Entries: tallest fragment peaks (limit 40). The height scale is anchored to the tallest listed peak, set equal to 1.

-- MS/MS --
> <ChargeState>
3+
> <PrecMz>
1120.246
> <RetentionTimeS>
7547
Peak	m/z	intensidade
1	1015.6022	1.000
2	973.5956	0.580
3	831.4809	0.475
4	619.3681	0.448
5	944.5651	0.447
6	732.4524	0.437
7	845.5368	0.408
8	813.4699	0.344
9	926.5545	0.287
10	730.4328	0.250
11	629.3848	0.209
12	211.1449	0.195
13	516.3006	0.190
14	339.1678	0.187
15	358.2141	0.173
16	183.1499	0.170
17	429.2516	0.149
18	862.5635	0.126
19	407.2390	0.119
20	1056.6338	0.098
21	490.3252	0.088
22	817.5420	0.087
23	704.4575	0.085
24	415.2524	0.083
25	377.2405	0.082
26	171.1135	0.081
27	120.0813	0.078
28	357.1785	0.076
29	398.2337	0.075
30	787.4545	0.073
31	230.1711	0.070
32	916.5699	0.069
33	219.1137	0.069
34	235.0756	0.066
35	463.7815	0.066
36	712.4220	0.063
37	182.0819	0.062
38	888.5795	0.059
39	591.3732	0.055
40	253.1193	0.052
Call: [TMT6plex]-NATLTTIAPTGTISM[Oxidation]IC[Carbamidomethyl]GASSGVEPLFAVAY
Match confidence: favoured
Not ruled out: [TMT6plex]-NATLTTIAPTGTISMIC[Carbamidomethyl]GASSGVEP[Oxidation]LFAVAY - outside chance; [TMT6plex]-NATLTTIAP[Oxidation]TGTISMIC[Carbamidomethyl]GASSGVEPLFAVAY - outside chance
Source protein: Ribonucleoside-diphosphate reductase (Dhaf_0267, B8G0R6)
Species: Desulfitobacterium hafniense
Annotation, assuming the first:
Imm-F	120.08
internal-AV	171.11
y1	182.08
internal-PL-CO	183.15
internal-PL	211.14
internal-FA	219.11
tag ion	230.17
internal-SM[Oxidation]	235.08
y2	253.12
internal-PTGT	357.18
internal-PLF	358.21
b2	415.25
internal-PLFA	429.25
b3	516.30
b4	629.38
b5-H2O	712.42
b5	730.43
b6-H2O	813.47
b6	831.48
a7	916.57
b7-H2O	926.55
b7	944.57
b8	1015.60

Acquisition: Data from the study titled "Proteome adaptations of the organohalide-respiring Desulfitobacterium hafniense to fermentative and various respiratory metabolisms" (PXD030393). In terms of species, the sample is from Desulfitobacterium hafniense DCB-2. The sample: strain: DCB-2; material: cells; extract: OFF-Gel peptide fraction; fraction: 01. Protease for the digest: trypsin. Instrument = Orbitrap Fusion Lumos; fragmentation = HCD.